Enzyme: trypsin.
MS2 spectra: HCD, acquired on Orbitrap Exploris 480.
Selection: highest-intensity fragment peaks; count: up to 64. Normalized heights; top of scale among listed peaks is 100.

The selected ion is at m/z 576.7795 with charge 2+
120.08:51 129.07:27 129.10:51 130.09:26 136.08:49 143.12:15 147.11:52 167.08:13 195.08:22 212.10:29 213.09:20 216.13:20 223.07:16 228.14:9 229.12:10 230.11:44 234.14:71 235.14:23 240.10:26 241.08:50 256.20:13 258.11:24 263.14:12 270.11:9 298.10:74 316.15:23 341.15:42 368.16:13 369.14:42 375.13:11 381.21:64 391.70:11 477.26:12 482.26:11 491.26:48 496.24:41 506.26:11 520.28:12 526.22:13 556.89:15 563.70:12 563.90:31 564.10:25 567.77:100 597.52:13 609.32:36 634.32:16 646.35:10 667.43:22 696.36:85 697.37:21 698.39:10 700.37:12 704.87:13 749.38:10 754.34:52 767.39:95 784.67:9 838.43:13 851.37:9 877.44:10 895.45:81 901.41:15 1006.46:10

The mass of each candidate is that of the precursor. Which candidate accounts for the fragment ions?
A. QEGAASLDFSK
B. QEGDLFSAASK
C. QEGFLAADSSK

Option A, QEGAASLDFSK.

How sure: 0.99
Assigned peaks: 120.08 is imm(F) | 129.07 is internal GA | 129.10 is y1-H2O | 130.09 is y1-NH3 | 147.11 is y1 | 216.13 is y2-H2O | 229.12 is internal LD | 230.11 is a2 | 234.14 is y2 | 235.14 is y2 iso1 | 240.10 is b2-H2O | 241.08 is b2-NH3 | 258.11 is b2 | 298.10 is b3-NH3 | 316.15 is internal SLD | 368.16 is b4-H2O | 369.14 is b4-NH3 | 381.21 is y3 | 496.24 is y4 | 526.22 is b6-H2O | 567.77 is parent-H2O²⁺ | 609.32 is y5 | 696.36 is y6 | 749.38 is y7-H2O | 754.34 is b8-H2O | 767.39 is y7 | 838.43 is y8 | 877.44 is y9-H2O | 895.45 is y9 | 901.41 is b9-H2O